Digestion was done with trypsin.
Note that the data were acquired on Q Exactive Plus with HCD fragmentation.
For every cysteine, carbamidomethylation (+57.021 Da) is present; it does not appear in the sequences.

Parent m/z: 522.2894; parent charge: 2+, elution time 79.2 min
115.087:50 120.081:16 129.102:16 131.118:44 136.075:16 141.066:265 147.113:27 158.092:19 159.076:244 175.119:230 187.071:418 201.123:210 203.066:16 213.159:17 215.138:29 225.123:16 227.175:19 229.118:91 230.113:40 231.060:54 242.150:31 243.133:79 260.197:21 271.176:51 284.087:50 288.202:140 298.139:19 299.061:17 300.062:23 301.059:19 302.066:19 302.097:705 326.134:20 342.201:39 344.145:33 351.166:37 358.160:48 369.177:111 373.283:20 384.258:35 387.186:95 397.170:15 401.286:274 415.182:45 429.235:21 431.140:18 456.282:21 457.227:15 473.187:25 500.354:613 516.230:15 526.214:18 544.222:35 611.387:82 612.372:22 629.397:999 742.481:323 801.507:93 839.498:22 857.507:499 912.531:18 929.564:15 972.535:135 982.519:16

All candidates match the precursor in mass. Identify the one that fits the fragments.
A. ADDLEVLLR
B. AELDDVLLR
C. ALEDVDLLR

Final answer: A, ADDLEVLLR.

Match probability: 0.99
Peak assignments:
- 158.092: y1-NH3
- 159.076: a2
- 175.119: y1
- 187.071: b2
- 201.123: int(DL-CO)
- 203.066: int(DD-CO)
- 213.159: int(VL)
- 215.138: int(LE-CO)
- 225.123: int(LE-H2O)
- 227.175: int(LL)
- 229.118: int(DL)
- 231.060: int(DD)
- 243.133: int(LE)
- 271.176: y2-NH3
- 284.087: b3-H2O
- 288.202: y2
- 302.097: b3
- 342.201: int(LEV)
- 344.145: int(DDL)
- 358.160: int(DLE)
- 384.258: y3-NH3
- 387.186: a4
- 397.170: b4-H2O
- 401.286: y3
- 415.182: b4
- 457.227: int(DLEV)
- 473.187: int(DDLE)
- 500.354: y4
- 516.230: a5
- 526.214: b5-H2O
- 544.222: b5
- 611.387: y5-H2O
- 612.372: y5-NH3
- 629.397: y5
- 742.481: y6
- 839.498: y7-H2O
- 857.507: y7
- 972.535: y8